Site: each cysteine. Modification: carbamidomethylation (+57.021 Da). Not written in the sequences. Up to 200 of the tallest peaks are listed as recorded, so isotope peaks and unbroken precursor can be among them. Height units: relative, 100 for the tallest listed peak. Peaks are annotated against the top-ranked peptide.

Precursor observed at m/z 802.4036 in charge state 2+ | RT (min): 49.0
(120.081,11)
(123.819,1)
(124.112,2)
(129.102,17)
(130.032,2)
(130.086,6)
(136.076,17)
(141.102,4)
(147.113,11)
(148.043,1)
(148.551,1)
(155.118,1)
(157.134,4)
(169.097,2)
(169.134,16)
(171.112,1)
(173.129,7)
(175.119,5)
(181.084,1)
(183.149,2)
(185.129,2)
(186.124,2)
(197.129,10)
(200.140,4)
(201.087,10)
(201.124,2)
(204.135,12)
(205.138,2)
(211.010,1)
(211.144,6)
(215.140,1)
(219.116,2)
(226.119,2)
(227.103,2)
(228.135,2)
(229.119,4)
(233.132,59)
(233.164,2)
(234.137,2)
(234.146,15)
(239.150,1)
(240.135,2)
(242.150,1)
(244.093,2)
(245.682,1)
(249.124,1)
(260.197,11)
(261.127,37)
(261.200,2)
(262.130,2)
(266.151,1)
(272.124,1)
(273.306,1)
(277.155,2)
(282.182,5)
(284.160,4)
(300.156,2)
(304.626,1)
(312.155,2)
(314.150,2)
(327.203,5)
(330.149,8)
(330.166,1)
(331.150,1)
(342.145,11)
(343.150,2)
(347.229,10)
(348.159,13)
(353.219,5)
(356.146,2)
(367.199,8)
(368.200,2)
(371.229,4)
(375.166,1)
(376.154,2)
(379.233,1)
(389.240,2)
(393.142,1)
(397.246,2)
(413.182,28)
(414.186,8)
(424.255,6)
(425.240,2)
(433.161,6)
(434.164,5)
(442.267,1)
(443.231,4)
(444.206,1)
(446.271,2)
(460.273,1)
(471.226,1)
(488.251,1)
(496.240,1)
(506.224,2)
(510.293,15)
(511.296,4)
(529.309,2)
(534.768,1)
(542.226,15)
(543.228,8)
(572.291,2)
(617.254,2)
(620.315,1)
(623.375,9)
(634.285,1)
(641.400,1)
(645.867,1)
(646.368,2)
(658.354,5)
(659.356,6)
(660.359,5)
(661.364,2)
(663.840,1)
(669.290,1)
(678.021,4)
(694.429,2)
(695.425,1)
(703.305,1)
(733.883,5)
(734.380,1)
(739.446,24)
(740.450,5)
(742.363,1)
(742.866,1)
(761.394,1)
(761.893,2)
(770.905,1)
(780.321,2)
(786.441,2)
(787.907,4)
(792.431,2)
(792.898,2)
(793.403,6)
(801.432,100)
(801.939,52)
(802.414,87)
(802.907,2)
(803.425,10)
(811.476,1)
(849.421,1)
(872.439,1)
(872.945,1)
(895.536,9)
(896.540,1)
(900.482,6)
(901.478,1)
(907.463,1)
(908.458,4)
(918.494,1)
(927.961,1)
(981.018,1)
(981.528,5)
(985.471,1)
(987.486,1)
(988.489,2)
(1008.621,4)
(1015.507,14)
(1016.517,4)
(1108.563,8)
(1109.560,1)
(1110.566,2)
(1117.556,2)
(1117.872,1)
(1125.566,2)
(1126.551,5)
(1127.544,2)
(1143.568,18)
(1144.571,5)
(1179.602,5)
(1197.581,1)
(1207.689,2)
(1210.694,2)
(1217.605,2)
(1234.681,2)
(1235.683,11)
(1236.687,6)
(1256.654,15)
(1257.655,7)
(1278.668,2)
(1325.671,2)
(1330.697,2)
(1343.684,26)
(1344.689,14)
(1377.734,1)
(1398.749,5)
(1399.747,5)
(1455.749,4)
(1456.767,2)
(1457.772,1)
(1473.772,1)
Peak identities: {"129.102": "y1-H2O+", "130.086": "y1-NH3+", "136.076": "Imm-Y", "147.113": "y1+", "173.129": "LS-CO internal", "197.129": "b2-CH4SO+", "201.124": "LS internal", "233.132": "a2+", "234.137": "a2+ isotope", "234.146": "y2+", "242.150": "LQ internal", "244.093": "QD internal", "261.127": "b2+", "262.130": "b2+ isotope", "277.155": "YL internal", "284.160": "b3-CH4SO+", "330.149": "b3-H2O+", "331.150": "b3-H2O+ isotope", "347.229": "y3+", "348.159": "b3+", "393.142": "DNY internal", "397.246": "b4-CH4SO+", "442.267": "LSLQ internal", "443.231": "b4-H2O+", "444.206": "SLQD internal", "506.224": "DNYL internal", "510.293": "y4+", "511.296": "y4+ isotope", "572.291": "y9++", "620.315": "y10-NH3++", "623.375": "y5+", "663.840": "y11-NH3++", "786.441": "y6+", "793.403": "precursor-H2O++", "900.482": "y7+", "901.478": "y7+ isotope", "1015.507": "y8+", "1016.517": "y8+ isotope", "1125.566": "y9-H2O+", "1126.551": "y9-NH3+", "1143.568": "y9+", "1144.571": "y9+ isotope", "1256.654": "y10+", "1257.655": "y10+ isotope", "1325.671": "y11-H2O+", "1343.684": "y11+", "1344.689": "y11+ isotope"}
Hits:
#1 M(ox)LSLQDNYLYLSK (secure, 99%)
Cleavages seen: 11 of 12 | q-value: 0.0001 | Source protein: Slr0912 protein (slr0912, Q55376) | Measured neutral mass: 1602.793 Da

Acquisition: Sampled organism(s): Synechocystis sp. PCC 6803 substr. GT-I. Experimental condition: strain: PCC 6803 substrain GT-I; material: cells; medium: BG-11; setting: turbidostat photobioreactor, artificial day-night light regime, 7% CO2. For digestion, trypsin was used. The measurements used Q Exactive HF as the mass spectrometer and HCD for fragmentation.